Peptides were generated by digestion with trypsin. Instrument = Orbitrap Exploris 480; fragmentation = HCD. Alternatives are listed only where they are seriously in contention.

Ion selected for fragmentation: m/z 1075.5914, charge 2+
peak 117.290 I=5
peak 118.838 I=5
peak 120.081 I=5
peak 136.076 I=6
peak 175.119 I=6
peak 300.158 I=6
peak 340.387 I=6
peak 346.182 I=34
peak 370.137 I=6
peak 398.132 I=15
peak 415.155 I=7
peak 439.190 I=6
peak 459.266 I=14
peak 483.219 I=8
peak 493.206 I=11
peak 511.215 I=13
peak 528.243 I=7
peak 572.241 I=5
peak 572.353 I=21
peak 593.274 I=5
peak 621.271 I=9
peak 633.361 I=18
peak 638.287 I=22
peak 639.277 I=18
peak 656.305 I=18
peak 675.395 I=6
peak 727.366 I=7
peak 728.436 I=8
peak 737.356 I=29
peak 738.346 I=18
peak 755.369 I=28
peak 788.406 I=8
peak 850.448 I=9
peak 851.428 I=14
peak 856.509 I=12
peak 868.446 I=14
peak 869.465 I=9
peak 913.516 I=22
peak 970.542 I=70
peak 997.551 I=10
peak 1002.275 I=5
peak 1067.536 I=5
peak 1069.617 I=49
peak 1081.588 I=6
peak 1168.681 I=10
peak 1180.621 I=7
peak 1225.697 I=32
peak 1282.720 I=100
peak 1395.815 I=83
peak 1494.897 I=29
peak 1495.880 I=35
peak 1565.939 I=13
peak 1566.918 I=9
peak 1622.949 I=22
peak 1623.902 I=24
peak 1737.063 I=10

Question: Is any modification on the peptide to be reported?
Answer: None.

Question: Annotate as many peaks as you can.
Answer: 175.119 [y1], 346.182 [y3], 459.266 [y4], 572.353 [y5], 728.436 [y7], 856.509 [y9], 913.516 [y10], 970.542 [y11], 1069.617 [y12], 1168.681 [y13], 1225.697 [y14], 1282.720 [y15], 1395.815 [y16], 1494.897 [y17], 1565.939 [y18], 1622.949 [y19], 415.155 [b5], 528.243 [b6], 656.305 [b8], 755.369 [b9], 868.446 [b10], 1180.621 [b14], 633.361 [y15-NH3²⁺], 398.132 [b5-NH3], 511.215 [b6-NH3], 638.287 [b8-H2O], 639.277 [b8-NH3], 737.356 [b9-H2O], 738.346 [b9-NH3], 850.448 [b10-H2O], 851.428 [b10-NH3], 300.158 [int GEL]

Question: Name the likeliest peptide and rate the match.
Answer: GGNGELGAVIGGVVGGGAGVLIGNR
Est. probability: 99%

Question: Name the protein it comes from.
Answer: OmpA/MotB domain protein (Celly_1728, F0RBD0, Cellulophaga lytica), residues 58 to 82.

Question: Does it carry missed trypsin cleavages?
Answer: There are none.

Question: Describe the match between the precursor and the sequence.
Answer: +3.7 ppm, based on a calculated m/z of 1075.5875.